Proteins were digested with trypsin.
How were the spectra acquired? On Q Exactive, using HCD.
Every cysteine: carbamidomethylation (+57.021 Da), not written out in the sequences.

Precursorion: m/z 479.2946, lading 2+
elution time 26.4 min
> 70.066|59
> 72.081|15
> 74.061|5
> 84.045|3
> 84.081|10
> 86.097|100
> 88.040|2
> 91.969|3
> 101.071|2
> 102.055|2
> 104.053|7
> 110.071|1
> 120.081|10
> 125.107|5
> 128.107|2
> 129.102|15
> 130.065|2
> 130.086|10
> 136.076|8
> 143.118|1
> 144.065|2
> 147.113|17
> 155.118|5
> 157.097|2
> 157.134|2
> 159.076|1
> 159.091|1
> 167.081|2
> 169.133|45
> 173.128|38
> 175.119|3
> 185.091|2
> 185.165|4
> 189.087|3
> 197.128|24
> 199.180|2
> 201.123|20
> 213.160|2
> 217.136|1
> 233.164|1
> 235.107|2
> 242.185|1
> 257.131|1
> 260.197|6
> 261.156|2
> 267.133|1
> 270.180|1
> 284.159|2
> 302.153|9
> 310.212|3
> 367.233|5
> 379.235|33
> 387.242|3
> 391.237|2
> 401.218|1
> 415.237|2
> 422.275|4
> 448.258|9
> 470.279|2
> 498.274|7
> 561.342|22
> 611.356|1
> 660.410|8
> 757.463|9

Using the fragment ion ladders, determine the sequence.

From precursor m/z 479.2946 and charge 2+, the neutral mass comes to 956.575 Da.

y series, C-terminal residue first, counted from water plus a proton (19.018):
y1 147.113: +128.095 = K
y2 260.197: +113.084 = L/I
y3 391.237: +131.040 = M
y4 448.258: +57.021 = G
y5 561.342: +113.084 = L/I
y6 660.410: +99.068 = V
y7 757.463: +97.053 = P
MH+ - last y ion: 200.12 = maybe L/I + S, or T + V; order not shown

Partial sequence: <gap 200.12>PVLGMLK. Each L may be isoleucine.

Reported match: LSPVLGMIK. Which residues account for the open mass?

- LS: calculated 200.116, observed 200.12
The whole peptide comes to 956.573 Da, against 956.575 measured.

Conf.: 99%
Fragment matches:
70.066	immonium P
72.081	immonium V
84.081	immonium K-NH3
86.097	immonium L/I
104.053	immonium M
129.102	y1-H2O
130.086	y1-NH3
147.113	y1
157.097	internal-SP-CO
167.081	internal-SP-H2O
169.133	internal-PV-CO
173.128	a2
185.091	internal-SP
185.165	internal-VL-CO
197.128	internal-PV
201.123	b2
213.160	internal-VL
242.185	y2-H2O
260.197	y2
270.180	a3
284.159	internal-SPV
302.153	internal-LGM
310.212	internal-PVL
367.233	internal-PVLG
379.235	y7²⁺
391.237	y3
401.218	internal-VLGM
415.237	internal-LGMI
448.258	y4
498.274	internal-PVLGM
561.342	y5
611.356	internal-PVLGMI
660.410	y6
757.463	y7